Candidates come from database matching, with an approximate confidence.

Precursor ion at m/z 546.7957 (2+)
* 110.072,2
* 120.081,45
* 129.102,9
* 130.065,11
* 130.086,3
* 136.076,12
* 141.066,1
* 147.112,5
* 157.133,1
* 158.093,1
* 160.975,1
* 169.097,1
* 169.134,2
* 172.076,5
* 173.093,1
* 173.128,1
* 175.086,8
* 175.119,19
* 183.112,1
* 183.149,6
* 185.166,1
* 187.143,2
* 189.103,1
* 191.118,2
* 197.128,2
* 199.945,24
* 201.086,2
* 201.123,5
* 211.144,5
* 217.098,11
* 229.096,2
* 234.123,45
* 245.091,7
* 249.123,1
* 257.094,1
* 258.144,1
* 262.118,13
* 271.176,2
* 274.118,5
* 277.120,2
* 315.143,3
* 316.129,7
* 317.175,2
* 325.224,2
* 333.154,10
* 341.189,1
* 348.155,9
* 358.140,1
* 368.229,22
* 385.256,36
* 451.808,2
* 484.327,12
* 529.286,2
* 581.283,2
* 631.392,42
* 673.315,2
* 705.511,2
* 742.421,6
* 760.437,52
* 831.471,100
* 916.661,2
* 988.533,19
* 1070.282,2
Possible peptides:
#1 NFAEFVPLR (confidence 99%)
Modified residues: none
Monoisotopic mass: 1091.5764 Da
Cleavages seen: 6 of 8
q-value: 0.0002
Protein: H(+)-transporting two-sector ATPase (551093, A0A7M7II03)
Location: 467-475
Observed mass: 1091.577 Da
Residues the ladder does not order: N1-F2, P7-L8
Peaks accounted for:
  120.081 imm. F
  158.093 y1-NH3
  169.134 internal VP-CO
  173.093 internal AE-CO
  175.119 y1
  183.149 internal PL-CO
  197.128 internal VP
  201.086 internal AE
  211.144 internal PL
  234.123 a2
  245.091 b2-NH3
  249.123 internal EF-CO
  262.118 b2
  271.176 y2-NH3
  277.120 internal EF
  315.143 b3-H2O
  316.129 b3-NH3
  333.154 b3
  348.155 internal FAE
  368.229 y3-NH3
  385.256 y3
  484.327 y4
  631.392 y5
  742.421 y6-H2O
  760.437 y6
  831.471 y7

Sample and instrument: The biological source of the sample is Apis mellifera. Proteins were cut into peptides with trypsin. The measurements were made on Q Exactive.